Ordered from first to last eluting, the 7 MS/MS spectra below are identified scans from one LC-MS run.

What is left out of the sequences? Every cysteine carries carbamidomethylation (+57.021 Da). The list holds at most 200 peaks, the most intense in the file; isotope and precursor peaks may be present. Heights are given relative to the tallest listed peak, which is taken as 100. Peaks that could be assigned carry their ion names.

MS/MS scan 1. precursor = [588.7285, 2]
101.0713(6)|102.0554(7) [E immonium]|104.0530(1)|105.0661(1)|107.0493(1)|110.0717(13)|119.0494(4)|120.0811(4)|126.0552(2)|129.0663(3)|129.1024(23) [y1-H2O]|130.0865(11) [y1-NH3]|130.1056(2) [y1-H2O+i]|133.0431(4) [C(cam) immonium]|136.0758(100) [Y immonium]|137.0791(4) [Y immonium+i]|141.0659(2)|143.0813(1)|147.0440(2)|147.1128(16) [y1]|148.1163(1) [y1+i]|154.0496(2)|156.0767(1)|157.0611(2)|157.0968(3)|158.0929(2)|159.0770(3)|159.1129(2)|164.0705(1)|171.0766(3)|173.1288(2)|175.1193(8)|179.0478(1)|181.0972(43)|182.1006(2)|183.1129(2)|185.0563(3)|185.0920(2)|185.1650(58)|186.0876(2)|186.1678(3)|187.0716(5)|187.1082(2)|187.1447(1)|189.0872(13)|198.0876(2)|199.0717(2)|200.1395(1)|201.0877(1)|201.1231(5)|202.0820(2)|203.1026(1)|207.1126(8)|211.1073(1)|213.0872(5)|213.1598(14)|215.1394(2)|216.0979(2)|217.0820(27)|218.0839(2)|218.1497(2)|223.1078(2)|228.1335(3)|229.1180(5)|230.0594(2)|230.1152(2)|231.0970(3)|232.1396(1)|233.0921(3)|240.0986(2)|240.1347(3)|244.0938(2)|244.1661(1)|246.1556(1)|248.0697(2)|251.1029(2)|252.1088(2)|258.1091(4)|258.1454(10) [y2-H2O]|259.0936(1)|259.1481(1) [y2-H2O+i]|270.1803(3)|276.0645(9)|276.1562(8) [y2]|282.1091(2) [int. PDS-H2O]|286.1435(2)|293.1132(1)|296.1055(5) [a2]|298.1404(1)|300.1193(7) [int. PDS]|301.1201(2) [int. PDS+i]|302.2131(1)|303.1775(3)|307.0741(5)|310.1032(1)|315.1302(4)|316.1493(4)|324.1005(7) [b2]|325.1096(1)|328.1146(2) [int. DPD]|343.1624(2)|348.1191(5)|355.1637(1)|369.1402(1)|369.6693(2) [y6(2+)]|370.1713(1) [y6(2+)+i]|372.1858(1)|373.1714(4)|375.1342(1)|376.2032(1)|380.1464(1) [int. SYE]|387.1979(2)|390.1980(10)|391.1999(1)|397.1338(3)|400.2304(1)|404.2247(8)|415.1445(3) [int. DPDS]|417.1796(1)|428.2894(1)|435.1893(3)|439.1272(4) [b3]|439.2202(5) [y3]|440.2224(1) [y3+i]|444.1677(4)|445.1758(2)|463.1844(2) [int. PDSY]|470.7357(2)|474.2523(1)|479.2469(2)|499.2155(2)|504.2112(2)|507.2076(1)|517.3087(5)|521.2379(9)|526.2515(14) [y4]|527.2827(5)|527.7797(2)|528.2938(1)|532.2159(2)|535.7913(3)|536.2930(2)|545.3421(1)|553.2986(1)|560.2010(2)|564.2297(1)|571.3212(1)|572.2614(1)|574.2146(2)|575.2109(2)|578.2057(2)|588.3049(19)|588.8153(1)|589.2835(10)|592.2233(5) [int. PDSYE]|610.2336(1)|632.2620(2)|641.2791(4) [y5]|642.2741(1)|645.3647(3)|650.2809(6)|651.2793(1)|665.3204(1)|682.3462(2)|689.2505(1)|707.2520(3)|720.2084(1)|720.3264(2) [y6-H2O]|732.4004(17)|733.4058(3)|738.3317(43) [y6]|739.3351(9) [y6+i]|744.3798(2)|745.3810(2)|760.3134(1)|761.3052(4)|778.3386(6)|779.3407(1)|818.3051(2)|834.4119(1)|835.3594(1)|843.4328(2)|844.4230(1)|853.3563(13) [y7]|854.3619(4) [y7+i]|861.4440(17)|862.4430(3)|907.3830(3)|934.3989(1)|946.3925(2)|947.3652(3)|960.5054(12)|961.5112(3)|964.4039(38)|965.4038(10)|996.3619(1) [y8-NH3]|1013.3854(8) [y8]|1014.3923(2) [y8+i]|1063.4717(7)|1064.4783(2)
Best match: YCDPDSYEK [0.99]

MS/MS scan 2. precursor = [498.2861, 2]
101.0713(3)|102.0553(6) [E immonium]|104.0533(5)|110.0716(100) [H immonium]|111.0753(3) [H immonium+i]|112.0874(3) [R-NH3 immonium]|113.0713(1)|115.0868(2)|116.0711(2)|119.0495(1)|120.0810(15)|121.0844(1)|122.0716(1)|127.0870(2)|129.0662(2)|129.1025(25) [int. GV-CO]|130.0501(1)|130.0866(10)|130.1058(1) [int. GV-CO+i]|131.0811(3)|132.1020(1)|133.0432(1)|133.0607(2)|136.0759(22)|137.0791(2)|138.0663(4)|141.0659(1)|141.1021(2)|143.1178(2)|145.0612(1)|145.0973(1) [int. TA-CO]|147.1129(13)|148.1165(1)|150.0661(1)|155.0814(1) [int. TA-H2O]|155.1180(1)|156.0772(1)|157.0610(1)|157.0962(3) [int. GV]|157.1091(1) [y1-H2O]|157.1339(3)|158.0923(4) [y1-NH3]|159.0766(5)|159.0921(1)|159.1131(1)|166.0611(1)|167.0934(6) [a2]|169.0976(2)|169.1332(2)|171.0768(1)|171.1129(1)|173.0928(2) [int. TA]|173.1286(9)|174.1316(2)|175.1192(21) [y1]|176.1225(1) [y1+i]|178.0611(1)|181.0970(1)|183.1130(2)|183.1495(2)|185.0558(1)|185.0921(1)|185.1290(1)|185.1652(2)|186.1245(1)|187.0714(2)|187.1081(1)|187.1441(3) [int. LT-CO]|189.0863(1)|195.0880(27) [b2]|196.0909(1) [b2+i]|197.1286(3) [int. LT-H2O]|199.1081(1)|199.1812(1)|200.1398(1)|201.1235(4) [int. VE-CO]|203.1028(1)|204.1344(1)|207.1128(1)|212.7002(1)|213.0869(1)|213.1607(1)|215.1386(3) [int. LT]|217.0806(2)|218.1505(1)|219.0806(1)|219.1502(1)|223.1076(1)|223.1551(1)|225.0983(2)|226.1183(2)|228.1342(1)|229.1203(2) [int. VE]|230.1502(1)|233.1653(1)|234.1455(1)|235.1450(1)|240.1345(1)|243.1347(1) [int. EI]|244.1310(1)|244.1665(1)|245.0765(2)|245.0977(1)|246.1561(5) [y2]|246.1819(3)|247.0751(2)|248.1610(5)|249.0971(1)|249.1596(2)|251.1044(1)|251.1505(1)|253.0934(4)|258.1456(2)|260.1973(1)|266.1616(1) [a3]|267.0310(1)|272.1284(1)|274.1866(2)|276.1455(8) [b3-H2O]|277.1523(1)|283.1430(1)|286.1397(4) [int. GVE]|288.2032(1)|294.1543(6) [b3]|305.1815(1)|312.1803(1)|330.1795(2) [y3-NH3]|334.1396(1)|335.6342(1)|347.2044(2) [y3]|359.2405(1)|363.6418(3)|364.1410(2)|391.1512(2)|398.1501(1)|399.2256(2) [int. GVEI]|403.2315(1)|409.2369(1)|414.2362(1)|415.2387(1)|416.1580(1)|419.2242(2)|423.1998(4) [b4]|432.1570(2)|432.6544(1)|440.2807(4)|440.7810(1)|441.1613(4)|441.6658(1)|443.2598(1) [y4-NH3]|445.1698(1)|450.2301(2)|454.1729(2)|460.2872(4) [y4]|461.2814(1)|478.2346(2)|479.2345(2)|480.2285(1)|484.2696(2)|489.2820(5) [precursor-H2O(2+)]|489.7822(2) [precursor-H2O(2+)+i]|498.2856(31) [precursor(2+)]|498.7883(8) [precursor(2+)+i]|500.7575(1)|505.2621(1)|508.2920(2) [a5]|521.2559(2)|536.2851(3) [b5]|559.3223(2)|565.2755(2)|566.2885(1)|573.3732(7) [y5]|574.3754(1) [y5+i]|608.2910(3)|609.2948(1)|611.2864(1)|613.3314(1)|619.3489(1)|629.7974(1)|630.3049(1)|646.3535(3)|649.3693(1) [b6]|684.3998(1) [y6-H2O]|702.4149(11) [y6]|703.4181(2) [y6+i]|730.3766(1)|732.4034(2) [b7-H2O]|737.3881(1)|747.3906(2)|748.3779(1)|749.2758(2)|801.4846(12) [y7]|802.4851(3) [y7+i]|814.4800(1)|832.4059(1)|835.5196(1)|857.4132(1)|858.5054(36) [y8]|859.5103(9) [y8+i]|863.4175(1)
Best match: HGVEILTAR [0.99]

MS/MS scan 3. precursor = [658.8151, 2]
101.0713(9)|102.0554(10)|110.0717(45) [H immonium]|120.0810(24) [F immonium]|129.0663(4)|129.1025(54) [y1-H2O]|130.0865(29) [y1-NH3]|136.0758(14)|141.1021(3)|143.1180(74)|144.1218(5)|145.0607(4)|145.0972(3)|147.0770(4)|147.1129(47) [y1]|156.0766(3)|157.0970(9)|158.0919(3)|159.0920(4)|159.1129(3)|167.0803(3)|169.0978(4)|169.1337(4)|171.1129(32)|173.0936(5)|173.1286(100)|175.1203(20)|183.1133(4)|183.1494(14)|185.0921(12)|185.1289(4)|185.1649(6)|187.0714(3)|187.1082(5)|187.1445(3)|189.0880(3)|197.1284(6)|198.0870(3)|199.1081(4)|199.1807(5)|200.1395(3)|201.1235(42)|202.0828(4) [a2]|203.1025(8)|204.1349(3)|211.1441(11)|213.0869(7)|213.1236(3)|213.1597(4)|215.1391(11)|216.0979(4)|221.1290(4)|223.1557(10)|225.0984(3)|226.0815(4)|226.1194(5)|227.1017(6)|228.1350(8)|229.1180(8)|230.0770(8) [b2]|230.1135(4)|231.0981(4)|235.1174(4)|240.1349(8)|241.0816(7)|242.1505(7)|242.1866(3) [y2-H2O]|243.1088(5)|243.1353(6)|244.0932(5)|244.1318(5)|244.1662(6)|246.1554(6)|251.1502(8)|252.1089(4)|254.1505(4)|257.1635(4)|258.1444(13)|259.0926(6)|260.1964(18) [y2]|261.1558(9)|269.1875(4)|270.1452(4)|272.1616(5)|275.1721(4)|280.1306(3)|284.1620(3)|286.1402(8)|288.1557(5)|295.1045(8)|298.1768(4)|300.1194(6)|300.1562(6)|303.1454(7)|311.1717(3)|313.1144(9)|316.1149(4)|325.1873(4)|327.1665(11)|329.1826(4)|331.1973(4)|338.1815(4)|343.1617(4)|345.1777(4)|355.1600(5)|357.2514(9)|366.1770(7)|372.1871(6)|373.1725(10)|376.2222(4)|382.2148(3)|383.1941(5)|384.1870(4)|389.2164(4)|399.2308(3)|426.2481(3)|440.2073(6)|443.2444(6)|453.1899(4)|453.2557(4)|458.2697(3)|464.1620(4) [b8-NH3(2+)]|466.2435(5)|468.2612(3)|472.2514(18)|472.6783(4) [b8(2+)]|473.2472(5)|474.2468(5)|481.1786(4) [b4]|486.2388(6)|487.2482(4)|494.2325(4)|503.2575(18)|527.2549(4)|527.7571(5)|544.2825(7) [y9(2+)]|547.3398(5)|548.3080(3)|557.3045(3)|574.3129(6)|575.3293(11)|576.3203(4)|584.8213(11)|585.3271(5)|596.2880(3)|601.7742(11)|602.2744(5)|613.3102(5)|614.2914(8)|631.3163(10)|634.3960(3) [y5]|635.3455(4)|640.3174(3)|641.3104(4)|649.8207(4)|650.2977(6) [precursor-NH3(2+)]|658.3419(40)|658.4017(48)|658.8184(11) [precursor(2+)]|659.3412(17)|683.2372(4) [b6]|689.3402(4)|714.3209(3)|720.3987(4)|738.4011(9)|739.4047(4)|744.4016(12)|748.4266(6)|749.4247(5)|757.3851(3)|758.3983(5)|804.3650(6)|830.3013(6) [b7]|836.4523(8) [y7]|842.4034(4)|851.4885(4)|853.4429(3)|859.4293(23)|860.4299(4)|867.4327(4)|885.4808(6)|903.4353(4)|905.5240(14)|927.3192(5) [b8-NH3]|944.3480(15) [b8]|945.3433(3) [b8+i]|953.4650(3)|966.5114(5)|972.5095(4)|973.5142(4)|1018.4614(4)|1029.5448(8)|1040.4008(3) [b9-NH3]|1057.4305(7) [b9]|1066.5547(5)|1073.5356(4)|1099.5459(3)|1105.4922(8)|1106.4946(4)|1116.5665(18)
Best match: NDNHSDFNLLK [0.99]

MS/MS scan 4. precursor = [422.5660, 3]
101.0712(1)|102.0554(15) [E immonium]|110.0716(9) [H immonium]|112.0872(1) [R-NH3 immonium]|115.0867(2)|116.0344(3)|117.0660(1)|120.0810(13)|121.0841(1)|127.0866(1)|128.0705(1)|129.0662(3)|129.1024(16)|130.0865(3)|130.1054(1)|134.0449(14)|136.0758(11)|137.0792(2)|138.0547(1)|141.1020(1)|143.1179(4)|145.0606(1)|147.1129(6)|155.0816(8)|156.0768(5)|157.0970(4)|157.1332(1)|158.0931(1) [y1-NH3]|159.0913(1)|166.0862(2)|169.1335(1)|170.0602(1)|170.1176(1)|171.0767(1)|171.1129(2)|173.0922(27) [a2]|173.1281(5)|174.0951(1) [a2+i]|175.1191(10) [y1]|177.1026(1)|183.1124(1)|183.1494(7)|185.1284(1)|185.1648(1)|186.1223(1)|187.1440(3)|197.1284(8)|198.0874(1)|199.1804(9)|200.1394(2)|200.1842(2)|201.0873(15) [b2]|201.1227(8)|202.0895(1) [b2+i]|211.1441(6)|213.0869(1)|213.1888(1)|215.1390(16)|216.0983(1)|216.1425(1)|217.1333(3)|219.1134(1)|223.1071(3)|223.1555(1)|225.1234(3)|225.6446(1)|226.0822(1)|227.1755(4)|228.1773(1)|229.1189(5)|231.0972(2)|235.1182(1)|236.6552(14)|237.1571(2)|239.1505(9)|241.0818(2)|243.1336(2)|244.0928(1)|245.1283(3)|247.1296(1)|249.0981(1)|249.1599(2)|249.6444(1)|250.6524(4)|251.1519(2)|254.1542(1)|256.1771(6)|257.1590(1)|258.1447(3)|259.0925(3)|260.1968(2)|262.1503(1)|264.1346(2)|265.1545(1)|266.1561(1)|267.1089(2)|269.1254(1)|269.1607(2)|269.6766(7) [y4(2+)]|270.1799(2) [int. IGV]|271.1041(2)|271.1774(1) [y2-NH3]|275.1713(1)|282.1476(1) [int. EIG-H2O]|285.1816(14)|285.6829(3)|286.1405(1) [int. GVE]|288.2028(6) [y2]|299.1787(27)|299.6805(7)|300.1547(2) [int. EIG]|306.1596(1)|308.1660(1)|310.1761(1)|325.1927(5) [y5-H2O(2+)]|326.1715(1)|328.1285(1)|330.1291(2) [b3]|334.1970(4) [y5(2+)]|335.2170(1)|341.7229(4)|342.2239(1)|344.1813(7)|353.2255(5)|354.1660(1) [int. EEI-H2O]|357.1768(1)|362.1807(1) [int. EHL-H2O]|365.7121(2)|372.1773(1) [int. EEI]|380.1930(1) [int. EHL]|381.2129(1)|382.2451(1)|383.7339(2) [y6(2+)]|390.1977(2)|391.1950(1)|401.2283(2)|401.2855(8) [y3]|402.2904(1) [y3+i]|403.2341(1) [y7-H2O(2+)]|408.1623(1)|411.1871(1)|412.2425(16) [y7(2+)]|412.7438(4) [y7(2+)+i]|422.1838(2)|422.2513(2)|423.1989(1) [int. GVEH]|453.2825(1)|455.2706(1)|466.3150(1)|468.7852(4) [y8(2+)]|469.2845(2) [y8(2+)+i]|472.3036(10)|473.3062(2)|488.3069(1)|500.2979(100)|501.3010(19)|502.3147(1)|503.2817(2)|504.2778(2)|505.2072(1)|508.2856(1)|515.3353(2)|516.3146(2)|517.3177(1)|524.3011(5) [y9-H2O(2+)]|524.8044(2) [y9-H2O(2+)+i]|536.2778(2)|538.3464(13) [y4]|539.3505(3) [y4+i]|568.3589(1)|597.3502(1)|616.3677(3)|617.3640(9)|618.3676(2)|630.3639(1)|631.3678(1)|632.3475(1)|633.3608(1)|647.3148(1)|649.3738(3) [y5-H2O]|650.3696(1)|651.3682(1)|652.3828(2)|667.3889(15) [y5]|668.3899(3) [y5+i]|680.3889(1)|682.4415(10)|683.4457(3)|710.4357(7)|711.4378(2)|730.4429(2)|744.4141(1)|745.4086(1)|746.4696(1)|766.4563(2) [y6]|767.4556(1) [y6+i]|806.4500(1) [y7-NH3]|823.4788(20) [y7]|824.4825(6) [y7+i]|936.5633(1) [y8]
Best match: AEEIGVEHLLR [0.99]

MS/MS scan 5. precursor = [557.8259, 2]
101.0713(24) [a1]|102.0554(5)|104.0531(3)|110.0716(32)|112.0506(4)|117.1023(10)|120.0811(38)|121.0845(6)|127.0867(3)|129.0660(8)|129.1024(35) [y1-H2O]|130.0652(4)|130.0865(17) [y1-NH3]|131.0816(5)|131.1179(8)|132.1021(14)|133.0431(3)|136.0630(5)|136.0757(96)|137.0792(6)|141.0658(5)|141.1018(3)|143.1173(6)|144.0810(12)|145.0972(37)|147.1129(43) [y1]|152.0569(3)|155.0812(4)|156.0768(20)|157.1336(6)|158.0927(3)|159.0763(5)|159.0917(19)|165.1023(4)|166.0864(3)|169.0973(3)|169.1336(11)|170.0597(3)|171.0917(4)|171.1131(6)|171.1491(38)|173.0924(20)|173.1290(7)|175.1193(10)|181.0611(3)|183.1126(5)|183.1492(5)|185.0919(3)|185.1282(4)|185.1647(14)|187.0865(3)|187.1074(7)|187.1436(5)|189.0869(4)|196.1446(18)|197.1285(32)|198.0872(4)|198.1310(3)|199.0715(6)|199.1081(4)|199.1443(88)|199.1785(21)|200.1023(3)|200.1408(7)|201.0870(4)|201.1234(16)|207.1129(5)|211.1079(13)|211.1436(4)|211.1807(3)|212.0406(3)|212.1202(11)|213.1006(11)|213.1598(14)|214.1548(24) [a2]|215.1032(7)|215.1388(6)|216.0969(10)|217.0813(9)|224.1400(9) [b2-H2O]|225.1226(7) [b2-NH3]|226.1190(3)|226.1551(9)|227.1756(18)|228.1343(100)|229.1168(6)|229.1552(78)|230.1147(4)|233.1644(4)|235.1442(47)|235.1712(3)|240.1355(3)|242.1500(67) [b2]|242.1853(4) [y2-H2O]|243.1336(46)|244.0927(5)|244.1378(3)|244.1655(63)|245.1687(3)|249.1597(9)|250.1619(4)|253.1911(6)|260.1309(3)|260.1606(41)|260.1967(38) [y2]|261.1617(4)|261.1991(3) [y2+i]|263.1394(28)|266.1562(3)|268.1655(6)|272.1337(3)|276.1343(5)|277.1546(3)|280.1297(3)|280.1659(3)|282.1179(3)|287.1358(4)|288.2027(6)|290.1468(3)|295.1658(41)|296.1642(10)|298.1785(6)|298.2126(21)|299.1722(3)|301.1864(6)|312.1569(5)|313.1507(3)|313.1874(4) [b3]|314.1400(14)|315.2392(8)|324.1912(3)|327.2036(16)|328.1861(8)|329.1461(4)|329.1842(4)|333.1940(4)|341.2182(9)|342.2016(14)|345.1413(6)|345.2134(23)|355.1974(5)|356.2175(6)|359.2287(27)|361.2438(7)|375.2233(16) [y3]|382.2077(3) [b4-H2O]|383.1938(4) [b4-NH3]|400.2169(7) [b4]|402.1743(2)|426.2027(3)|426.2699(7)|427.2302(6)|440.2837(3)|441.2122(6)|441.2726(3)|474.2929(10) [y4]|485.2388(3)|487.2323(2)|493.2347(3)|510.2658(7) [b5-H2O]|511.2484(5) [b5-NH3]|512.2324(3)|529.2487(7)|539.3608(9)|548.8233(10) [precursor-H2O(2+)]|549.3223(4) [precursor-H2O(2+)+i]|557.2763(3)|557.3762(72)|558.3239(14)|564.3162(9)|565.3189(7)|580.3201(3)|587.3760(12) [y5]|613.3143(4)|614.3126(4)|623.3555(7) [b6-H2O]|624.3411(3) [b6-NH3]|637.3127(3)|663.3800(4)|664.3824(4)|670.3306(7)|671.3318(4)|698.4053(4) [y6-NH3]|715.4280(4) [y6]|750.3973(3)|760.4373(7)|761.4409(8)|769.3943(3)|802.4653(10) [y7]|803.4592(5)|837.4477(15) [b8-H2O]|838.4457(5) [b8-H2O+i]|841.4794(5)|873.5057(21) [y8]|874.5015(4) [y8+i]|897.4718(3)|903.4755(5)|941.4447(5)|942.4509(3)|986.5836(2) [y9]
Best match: QLASQLVDLK [0.99]

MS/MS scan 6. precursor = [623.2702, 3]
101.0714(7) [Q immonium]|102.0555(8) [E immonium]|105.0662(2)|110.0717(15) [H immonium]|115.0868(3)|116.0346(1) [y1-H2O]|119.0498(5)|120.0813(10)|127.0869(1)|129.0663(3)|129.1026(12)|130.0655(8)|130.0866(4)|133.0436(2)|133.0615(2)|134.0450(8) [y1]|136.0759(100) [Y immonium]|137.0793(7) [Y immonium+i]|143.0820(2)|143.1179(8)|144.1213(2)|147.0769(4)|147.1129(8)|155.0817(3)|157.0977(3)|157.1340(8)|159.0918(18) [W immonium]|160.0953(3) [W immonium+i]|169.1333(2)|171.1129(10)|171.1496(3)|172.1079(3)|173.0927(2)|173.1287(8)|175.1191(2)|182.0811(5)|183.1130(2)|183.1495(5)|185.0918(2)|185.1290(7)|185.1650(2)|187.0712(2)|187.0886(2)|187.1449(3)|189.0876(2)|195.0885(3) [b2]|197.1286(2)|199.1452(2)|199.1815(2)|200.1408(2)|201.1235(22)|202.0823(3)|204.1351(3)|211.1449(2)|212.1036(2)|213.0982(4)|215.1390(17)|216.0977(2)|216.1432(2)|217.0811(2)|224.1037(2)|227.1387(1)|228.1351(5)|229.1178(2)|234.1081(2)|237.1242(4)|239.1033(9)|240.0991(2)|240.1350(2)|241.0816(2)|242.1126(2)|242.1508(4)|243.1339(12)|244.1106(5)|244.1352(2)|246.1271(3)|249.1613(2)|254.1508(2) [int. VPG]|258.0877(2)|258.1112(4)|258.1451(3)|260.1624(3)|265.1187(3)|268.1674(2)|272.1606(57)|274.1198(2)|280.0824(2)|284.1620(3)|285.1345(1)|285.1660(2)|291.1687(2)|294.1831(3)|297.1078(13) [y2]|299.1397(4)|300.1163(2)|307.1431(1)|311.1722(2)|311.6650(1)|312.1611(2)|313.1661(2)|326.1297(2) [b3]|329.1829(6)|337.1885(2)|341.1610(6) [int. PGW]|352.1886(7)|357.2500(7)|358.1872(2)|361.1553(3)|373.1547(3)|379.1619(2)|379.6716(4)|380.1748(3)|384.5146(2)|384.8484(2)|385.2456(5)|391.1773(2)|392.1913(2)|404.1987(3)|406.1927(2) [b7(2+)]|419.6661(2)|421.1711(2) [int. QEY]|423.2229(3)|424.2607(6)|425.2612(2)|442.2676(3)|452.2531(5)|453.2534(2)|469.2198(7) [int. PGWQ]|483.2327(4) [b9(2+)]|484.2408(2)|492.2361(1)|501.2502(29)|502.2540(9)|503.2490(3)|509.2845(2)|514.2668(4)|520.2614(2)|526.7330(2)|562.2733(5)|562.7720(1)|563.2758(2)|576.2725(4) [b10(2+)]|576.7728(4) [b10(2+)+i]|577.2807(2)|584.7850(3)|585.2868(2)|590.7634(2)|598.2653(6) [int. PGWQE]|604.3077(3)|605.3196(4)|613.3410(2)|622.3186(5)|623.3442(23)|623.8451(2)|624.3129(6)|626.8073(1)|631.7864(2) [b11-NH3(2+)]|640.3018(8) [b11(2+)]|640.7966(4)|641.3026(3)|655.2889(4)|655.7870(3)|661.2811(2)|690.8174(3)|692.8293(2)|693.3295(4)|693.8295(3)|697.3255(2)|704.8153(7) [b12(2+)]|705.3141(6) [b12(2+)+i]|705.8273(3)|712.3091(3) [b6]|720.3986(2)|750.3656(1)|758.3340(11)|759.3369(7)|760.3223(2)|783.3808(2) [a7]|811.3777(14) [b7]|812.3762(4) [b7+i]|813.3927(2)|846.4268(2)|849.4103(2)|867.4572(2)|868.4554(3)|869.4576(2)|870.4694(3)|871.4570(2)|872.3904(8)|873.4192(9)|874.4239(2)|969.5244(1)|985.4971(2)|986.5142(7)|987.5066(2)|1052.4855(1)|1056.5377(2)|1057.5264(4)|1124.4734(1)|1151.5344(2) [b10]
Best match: HGMKEEVPGWQEYYD [0.95]

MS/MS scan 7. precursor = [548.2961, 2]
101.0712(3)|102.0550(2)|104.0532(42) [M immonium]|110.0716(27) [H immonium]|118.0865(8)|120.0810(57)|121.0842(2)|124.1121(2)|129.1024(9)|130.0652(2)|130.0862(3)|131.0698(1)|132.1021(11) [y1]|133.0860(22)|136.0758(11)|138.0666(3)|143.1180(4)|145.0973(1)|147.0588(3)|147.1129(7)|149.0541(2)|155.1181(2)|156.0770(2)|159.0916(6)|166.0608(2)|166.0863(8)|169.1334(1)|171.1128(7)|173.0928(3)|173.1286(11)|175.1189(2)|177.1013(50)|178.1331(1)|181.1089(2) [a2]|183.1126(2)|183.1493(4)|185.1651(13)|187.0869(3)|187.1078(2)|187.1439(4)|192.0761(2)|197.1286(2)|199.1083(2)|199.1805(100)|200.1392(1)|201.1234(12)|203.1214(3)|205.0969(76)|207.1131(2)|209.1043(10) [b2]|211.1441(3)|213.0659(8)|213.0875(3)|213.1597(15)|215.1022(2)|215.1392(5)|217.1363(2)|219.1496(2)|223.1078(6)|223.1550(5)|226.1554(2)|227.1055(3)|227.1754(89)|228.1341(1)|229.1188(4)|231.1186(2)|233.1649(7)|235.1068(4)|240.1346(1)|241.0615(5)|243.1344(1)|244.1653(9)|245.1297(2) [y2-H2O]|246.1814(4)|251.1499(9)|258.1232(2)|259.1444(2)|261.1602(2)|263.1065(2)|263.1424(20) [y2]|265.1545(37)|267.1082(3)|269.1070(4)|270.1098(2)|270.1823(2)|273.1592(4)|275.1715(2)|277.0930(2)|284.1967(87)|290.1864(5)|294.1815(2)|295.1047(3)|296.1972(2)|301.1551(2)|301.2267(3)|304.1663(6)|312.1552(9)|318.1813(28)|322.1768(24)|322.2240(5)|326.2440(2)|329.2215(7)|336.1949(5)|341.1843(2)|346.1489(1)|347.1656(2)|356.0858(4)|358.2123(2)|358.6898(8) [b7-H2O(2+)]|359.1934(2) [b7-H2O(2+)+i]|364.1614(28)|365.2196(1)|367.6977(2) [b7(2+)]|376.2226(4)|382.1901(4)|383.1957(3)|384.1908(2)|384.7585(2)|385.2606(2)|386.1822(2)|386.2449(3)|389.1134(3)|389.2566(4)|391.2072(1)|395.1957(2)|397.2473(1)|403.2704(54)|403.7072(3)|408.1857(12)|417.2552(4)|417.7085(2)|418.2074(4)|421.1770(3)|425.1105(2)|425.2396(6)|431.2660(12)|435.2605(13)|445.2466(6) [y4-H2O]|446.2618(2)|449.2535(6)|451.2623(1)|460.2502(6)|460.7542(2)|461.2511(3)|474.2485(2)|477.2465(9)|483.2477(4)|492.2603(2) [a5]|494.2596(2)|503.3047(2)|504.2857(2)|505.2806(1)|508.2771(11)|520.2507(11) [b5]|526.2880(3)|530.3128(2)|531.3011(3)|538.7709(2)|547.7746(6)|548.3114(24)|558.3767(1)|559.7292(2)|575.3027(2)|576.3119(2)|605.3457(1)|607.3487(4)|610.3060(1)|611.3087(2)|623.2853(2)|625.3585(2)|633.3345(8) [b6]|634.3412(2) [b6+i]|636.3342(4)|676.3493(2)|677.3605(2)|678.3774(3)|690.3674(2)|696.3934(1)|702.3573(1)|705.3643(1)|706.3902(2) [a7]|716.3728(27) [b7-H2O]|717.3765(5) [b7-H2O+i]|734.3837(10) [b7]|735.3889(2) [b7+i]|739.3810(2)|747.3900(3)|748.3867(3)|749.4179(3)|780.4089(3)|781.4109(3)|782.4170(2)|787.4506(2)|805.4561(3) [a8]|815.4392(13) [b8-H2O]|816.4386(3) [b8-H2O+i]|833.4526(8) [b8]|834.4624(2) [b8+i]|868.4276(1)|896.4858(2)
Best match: AHPDVLTVML [0.90]

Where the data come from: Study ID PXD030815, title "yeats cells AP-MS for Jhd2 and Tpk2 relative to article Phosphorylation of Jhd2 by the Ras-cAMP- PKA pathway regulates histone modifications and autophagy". Material from Saccharomyces cerevisiae was analysed. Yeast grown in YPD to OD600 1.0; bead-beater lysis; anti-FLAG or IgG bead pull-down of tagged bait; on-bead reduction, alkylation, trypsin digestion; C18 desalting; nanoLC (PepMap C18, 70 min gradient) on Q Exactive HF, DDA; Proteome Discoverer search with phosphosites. The sample: material: affinity-purified protein complexes from cell lysate; medium: YPD rich medium; time: grown to OD600 1.0; extract: anti-FLAG or IgG bead affinity purification, on-bead trypsin digest. The proteins had been digested by trypsin. Peptides were fragmented with HCD and the spectra were recorded on Q Exactive HF.